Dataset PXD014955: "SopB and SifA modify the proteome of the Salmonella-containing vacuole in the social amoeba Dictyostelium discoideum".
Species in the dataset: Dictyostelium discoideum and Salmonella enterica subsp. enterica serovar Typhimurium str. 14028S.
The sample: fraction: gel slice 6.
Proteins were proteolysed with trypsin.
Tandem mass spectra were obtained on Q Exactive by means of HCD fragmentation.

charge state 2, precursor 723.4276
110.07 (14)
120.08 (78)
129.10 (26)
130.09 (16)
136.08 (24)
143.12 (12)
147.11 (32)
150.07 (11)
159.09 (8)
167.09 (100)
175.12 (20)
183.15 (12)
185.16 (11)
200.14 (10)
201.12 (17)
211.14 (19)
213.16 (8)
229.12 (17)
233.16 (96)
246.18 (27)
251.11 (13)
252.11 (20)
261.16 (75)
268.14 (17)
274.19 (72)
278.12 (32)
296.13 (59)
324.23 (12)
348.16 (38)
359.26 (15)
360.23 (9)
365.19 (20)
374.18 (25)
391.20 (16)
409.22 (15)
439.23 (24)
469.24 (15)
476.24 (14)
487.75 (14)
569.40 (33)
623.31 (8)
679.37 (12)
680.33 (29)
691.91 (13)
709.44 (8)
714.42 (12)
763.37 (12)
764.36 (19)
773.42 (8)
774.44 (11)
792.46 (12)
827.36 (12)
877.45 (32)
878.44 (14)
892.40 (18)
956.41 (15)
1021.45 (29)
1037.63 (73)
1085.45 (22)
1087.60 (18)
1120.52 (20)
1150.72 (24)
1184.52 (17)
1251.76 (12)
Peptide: H[+57.0215]TLPGSNLPIIVK, probability 0.70; alternatively [+57.0215]-HTLPGSNLPIIVK, probability 0.20
Too few site-determining ions to place the modification firmly.
Protein's organism: Dictyostelium discoideum
Fragment assignments, taking the likeliest candidate:
110.07 (14) imm H
120.08 (78) ?
129.10 (26) y1-H2O
130.09 (16) y1-NH3
136.08 (24) ?
143.12 (12) ?
147.11 (32) y1
150.07 (11) ?
159.09 (8) ?
167.09 (100) a1
175.12 (20) ?
183.15 (12) int LP-CO
185.16 (11) int IV-CO
200.14 (10) ?
201.12 (17) ?
211.14 (19) int LP
213.16 (8) int IV
229.12 (17) ?
233.16 (96) ?
246.18 (27) y2
251.11 (13) ?
252.11 (20) ?
261.16 (75) ?
268.14 (17) a2
274.19 (72) ?
278.12 (32) b2-H2O
296.13 (59) b2
324.23 (12) int LPI
348.16 (38) ?
359.26 (15) y3
360.23 (9) ?
365.19 (20) ?
374.18 (25) ?
391.20 (16) b3-H2O
409.22 (15) b3
439.23 (24) b8(2+)
469.24 (15) int PGSNL
476.24 (14) ?
487.75 (14) b9(2+)
569.40 (33) y5
623.31 (8) ?
679.37 (12) ?
680.33 (29) ?
691.91 (13) ?
709.44 (8) ?
714.42 (12) precursor-H2O(2+)
763.37 (12) ?
764.36 (19) b7
773.42 (8) ?
774.44 (11) ?
792.46 (12) ?
827.36 (12) ?
877.45 (32) b8
878.44 (14) ?
892.40 (18) ?
956.41 (15) ?
1021.45 (29) ?
1037.63 (73) y10
1085.45 (22) ?
1087.60 (18) ?
1120.52 (20) ?
1150.72 (24) y11
1184.52 (17) ?
1251.76 (12) y12